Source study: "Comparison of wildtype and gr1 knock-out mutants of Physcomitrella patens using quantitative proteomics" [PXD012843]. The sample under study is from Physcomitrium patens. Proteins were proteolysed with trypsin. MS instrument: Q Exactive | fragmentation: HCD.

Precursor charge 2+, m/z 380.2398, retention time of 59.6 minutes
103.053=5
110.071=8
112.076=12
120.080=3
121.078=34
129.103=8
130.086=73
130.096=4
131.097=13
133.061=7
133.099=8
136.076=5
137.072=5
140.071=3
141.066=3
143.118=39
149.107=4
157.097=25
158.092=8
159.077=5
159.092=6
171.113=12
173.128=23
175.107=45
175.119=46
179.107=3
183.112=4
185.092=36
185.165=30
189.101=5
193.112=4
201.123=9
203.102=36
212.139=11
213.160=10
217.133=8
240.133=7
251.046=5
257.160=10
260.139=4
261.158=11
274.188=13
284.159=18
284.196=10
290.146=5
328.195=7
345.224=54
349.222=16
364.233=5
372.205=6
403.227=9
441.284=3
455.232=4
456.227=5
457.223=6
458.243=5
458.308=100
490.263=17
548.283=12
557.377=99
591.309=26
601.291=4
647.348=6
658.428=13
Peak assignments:
175.119,y1
274.188,y2
345.224,y3
458.308,y4
557.377,y5
658.428,y6
203.102,b2
158.092,y1-NH3
257.160,y2-NH3
328.195,y3-NH3
441.284,y4-NH3
185.092,b2-H2O
284.159,b3-H2O
175.107,a2
143.118,internal AV-CO
171.113,internal AV
173.128,internal TV-CO
183.112,internal TV-H2O
185.165,internal VI-CO
201.123,internal TV
213.160,internal VI
284.196,internal VIA
Sequence: TTVIAVR, probability 0.99
Modifications: none | Molecular formula: C33H62N10O10 | Calculated mass: 758.4650 Da | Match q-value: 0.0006 | Measured neutral mass: 758.465 Da